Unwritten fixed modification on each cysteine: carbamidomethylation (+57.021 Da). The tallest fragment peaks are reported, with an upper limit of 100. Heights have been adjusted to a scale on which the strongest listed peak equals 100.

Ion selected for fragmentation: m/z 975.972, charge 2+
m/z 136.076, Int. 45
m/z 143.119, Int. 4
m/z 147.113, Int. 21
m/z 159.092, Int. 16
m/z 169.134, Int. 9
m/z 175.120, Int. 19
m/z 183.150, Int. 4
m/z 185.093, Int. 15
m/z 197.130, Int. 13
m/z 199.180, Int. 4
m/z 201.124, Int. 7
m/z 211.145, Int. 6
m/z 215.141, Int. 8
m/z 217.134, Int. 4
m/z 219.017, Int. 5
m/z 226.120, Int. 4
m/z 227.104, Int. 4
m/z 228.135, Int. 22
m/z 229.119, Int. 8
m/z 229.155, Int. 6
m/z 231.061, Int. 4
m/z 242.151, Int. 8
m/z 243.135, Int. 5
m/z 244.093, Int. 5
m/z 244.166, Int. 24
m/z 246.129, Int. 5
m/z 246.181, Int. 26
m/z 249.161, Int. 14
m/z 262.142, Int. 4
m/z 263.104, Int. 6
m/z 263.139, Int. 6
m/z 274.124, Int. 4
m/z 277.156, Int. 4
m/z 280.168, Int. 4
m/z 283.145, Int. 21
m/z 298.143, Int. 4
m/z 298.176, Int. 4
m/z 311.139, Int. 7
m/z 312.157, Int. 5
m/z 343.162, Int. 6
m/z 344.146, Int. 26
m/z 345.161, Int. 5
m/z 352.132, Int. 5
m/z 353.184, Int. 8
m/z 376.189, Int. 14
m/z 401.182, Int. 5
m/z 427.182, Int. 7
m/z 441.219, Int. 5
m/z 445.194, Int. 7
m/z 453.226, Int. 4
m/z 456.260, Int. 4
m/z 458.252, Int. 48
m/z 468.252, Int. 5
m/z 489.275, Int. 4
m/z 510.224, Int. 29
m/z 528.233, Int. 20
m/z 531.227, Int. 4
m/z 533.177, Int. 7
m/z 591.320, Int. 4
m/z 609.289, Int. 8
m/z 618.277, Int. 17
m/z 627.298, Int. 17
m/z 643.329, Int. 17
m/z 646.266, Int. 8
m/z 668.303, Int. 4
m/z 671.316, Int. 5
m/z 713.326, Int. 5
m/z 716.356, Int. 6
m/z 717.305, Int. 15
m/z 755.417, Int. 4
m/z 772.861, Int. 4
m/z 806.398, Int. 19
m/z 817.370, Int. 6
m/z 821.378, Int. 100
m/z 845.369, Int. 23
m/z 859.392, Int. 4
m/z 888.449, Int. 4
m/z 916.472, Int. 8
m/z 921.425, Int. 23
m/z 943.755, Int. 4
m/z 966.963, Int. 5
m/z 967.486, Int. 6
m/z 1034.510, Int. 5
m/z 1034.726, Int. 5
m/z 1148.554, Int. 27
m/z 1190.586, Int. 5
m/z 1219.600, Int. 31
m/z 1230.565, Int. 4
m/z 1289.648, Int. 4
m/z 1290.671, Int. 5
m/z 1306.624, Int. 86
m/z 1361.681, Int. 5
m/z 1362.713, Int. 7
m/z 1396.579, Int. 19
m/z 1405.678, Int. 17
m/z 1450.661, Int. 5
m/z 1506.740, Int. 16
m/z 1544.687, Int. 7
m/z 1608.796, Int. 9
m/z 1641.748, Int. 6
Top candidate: DDITTVSANIDYGQPWR
Match confidence: very strong, 99%
Modified residues: none | Molecular formula: C85H127N23O30 | Theoretical neutral mass: 1949.9119 Da | Explained intensity: 38% | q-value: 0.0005 | Protein match: Creatinase (NEMVEDRAFT_v1g166808, A7S5W0) | Protein positions: 50-66 | Protein's organism: Nematostella vectensis | Measured neutral mass: 1949.929 Da | Order taken from the database: T5-V6, G13-Q14, P15-W16
Matched peaks:
1306.624	y11
458.252	y3
136.076	imm(Y)
1219.600	y10
1148.554	y9
344.146	b3
921.425	y7
528.233	b5-H2O
175.120	y1
806.398	y6
643.329	y5
627.298	b6-H2O
159.092	imm(W)
1506.740	y13
427.182	b4-H2O
445.194	b4
343.162	NID internal
1034.510	y8
966.963	prec-H2O^2
231.061	b2

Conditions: Source species: Nematostella vectensis. Experimental condition: material: whole polyps (3 females pooled); strain: North Carolina population; treatment: control (20 °C, normal conditions). The enzyme used for digestion was trypsin. Spectra from Q Exactive, fragmentation method HCD.